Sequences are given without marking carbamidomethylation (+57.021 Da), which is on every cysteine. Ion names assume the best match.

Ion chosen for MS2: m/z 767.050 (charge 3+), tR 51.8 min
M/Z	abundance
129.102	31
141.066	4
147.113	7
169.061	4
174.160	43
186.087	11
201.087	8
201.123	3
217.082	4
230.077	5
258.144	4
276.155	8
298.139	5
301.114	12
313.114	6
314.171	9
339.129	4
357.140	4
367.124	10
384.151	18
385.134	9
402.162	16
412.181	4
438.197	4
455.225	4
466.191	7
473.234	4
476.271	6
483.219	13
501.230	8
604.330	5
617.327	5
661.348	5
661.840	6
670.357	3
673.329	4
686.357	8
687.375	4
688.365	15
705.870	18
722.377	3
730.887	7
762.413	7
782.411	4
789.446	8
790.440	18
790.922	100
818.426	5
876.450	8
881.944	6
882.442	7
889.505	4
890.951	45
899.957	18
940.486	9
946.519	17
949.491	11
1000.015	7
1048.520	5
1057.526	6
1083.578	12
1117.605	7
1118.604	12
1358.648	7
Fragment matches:
y1-H2O: 129.102
y1: 147.113
b2-NH3: 169.061
b2: 186.087
int(TV): 201.123
int(DT): 217.082
int(ND): 230.077
y2-H2O: 258.144
y2: 276.155
b3: 301.114
b4-H2O: 384.151
b4-NH3: 385.134
b4: 402.162
a5: 473.234
y4: 476.271
b5-H2O: 483.219
b5: 501.230
y5: 604.330
y12-H2O(2+): 661.348
y12-NH3(2+): 661.840
y12(2+): 670.357
y13(2+): 705.870
y14(2+): 762.413
y15-NH3(2+): 782.411
y15(2+): 790.922
y8: 889.505
y16-H2O(2+): 890.951
y16(2+): 899.957
y17-H2O(2+): 940.486
y9: 946.519
y17(2+): 949.491
y18(2+): 1000.015
y19-H2O(2+): 1048.520
y19(2+): 1057.526
y10: 1083.578
Best candidate: ANDTVW[+31.9898]GLAQQHGVSVQSIEK
Conf.: 90%
Competing matches: none
Modifications: dioxidation on W6
Elemental formula: C98H155N29O35
Intensity explained: 65%
Bond coverage: 15 of 20
Order not fixed by the main ion series: A1-N2, V14-V16, S18-I19

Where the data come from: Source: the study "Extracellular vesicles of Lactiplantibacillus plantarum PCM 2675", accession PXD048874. The sample: organism: Lactiplantibacillus plantarum; strain: PCM 2675; material: extracellular vesicles; medium: MRS agar. Proteins were digested with trypsin. The instrument used was Q Exactive HF.